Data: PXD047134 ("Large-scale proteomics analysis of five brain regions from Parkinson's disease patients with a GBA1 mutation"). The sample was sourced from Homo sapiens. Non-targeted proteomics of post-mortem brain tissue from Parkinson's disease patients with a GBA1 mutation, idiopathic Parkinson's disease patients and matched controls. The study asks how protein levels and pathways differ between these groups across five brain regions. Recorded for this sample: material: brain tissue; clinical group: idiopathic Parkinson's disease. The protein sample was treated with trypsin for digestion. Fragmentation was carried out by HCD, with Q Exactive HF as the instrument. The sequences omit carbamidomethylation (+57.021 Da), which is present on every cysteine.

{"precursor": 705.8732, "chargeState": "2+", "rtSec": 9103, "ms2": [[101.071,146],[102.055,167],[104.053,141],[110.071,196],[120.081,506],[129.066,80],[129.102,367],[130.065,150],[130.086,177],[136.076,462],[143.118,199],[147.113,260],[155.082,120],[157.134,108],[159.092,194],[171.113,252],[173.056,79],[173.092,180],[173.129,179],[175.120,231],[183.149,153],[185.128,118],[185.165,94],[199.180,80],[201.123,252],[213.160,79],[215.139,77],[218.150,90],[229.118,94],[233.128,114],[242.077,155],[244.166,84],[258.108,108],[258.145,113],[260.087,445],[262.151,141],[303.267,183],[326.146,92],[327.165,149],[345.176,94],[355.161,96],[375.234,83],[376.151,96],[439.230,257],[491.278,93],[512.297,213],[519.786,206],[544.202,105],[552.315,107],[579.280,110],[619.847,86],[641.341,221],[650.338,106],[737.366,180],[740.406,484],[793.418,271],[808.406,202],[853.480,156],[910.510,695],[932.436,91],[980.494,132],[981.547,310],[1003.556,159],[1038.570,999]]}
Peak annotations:
1038.570 y10
910.510 y8
740.406 y6
260.087 b3
981.547 y9
175.120 y1
641.341 y5
512.297 y4
519.786 y10^2
110.071 imm. H
102.055 imm. E
242.077 b3-18
262.151 y2
258.145 int SLG
355.161 b4-18
491.278 y9^2
619.847 y12^2
375.234 y3
173.056 b2
Interpretation: GDSLGAGIVEHLSR
Confidence: 99%
Mods: none; Elemental formula: C59H99N19O21; Calculated mass: 1409.7263 Da; Mass error: +3.9 ppm; Intensity explained: 41%; Backbone bonds with an ion: 11 of 13; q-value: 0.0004; From protein: Excitatory amino acid transporter 1 (SLC1A3, P43003); Cleavage: one end was not made by the enzyme; Order not fixed by the main ion series: G1-D2, G7-I8